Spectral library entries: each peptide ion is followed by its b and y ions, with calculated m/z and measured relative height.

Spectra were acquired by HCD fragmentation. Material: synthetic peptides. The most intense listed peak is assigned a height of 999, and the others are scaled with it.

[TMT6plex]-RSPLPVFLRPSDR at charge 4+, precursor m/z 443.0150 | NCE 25
"175.119","440" y1;
"193.639","90" b1 2+;
"237.155","250" b2 2+;
"237.619","60" y4 2+;
"315.670","10" y5 2+;
"342.224","200" b4 2+;
"362.873","100" y9 3+;
"372.212","20" y6 2+;
"390.750","20" b5 2+;
"432.610","430" b9 3+;
"440.284","160" b6 2+;
"445.746","70" y7 2+;
"474.231","340" y4;
"495.280","60" y8 2+;
"513.819","260" b7 2+;
"532.314","999" b12 3+;
"543.806","829" y9 2+;
"570.356","80" b3;
"600.348","10" y10 2+;
"648.875","390" y11 2+;
"683.440","20" b4;
"692.391","50" y12 2+

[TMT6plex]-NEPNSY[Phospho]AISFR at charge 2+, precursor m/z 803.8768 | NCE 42
"175.119","999" y1;
"322.187","240" y2;
"344.213","969" b1;
"409.219","400" y3;
"462.205","30" y7 2+;
"473.256","989" b2;
"522.303","120" y4;
"570.308","70" b3;
"593.341","120" y5;
"684.351","280" b4;
"771.383","260" b5;
"836.370","40" y6;
"923.402","90" y7;
"1014.413","90" b6;
"1085.450","110" b7;
"1134.498","280" y9;
"1198.534","20" b8;
"1432.635","40" b10

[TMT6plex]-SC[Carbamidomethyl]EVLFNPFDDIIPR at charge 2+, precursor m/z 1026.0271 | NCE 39
"175.119","160" y1;
"272.172","559" y2;
"317.202","210" b1;
"385.256","120" y3;
"477.233","150" b2;
"498.340","999" y4;
"606.275","759" b3;
"613.367","709" y5;
"705.344","699" b4;
"728.394","50" y6;
"818.428","629" b5;
"875.462","20" y7;
"965.496","320" b6;
"972.515","280" y8;
"1079.539","380" b7;
"1086.558","140" y9;
"1233.626","140" y10;
"1346.710","150" y11;
"1438.687","50" b10;
"1445.779","90" y12;
"1553.714","70" b11;
"1574.821","30" y13;
"1734.852","20" y14

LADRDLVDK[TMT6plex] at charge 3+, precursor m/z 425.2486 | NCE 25
"185.128","70" b2;
"246.155","40" y2 2+;
"286.145","50" b5 2+;
"295.689","30" y3 2+;
"342.687","50" b6 2+;
"376.276","320" y1;
"449.735","10" b8 2+;
"487.795","60" y6 2+;
"491.303","999" y2;
"545.309","519" y7 2+;
"571.283","160" b5;
"580.827","849" y8 2+;
"590.371","100" y3;
"684.367","569" b6;
"783.436","40" b7